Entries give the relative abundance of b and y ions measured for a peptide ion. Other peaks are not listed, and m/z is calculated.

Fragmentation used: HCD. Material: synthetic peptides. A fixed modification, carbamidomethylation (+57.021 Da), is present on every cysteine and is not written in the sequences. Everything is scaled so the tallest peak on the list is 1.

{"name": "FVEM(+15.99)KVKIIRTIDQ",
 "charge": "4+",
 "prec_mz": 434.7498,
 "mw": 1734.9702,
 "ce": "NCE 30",
 "mz": [147.076,247.144,262.103,376.187,420.921,439.744,454.271,454.604,492.299,496.286,497.285,530.308,530.641,651.317,680.903,681.402,745.420,745.424,750.385,795.458],
 "i": [0.354,0.794,0.098,0.050,0.085,0.043,0.059,0.182,0.170,0.072,0.075,0.138,1.000,0.052,0.394,0.404,0.084,0.084,0.104,0.136],
 "ann": ["y(1)","b(2)","y(2)","b(3)","b(10)+++","b(7)++","y(11)+++","b(11)+++","b(12)+++","b(8)++","y(12)+++","y(13)+++","b(13)+++","b(5)","y(11)++","b(11)++","y(6)","y(12)++","b(6)","b(13)++"]}

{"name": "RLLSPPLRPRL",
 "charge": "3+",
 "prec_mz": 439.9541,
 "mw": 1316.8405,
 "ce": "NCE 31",
 "mz": [132.102,270.192,383.277,385.256,424.777,467.303,468.293,470.309,524.835,581.377],
 "i": [0.063,0.141,0.072,0.229,0.146,0.084,0.209,1.000,0.381,0.329],
 "ann": ["y(1)","b(2)","b(3)","y(3)","y(7)++","b(8)++","y(8)++","b(4)","y(9)++","y(10)++"]}

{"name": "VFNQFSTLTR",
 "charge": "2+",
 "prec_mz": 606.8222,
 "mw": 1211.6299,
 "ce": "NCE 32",
 "mz": [175.119,247.144,276.167,361.187,389.251,426.732,483.754,489.246,490.298,557.288,577.330,636.314,724.399,852.457,966.500,1113.569],
 "i": [0.089,0.285,0.106,0.082,0.144,0.013,0.017,0.038,0.201,0.016,0.613,0.015,0.727,0.361,1.000,0.161],
 "ann": ["y(1)","b(2)","y(2)","b(3)","y(3)","y(7)++","y(8)++","b(4)","y(4)","y(9)++","y(5)","b(5)","y(6)","y(7)","y(8)","y(9)"]}

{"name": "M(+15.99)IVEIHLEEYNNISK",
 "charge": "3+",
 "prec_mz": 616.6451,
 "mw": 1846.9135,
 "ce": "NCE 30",
 "mz": [147.113,234.145,261.127,347.229,360.195,370.194,461.272,489.238,491.257,555.277,555.779,575.315,602.322,623.807,680.349,738.378,739.381,744.870,751.353,794.404,850.946,867.421,996.463,1109.547,1110.550,1246.606],
 "i": [0.262,0.435,0.225,0.066,0.169,0.095,0.095,0.036,0.023,0.028,0.028,0.104,0.061,0.579,0.360,0.156,0.107,0.269,0.035,1.000,0.155,0.241,0.409,0.354,0.193,0.105],
 "ann": ["y(1)","y(2)","b(2)","y(3)","b(3)","b(6)++","y(4)","b(4)","b(8)++","y(9)++","b(9)++","y(5)","b(5)","y(10)++","y(11)++","y(6)","b(6)","y(12)++","b(12)++","y(13)++","y(14)++","y(7)","y(8)","y(9)","b(9)","y(10)"]}

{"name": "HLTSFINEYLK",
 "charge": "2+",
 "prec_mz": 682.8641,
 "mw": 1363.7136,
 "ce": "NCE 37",
 "mz": [147.113,251.150,260.197,352.198,423.260,439.230,471.738,552.303,586.298,666.346,699.382,779.430,813.425,926.498,942.468,1013.530,1105.531,1114.578,1227.662],
 "i": [0.259,1.000,0.201,0.074,0.156,0.039,0.017,0.092,0.204,0.150,0.157,0.083,0.150,0.079,0.220,0.101,0.042,0.288,0.080],
 "ann": ["y(1)","b(2)","y(2)","b(3)","y(3)","b(4)","b(8)++","y(4)","b(5)","y(5)","b(6)","y(6)","b(7)","y(7)","b(8)","y(8)","b(9)","y(9)","y(10)"]}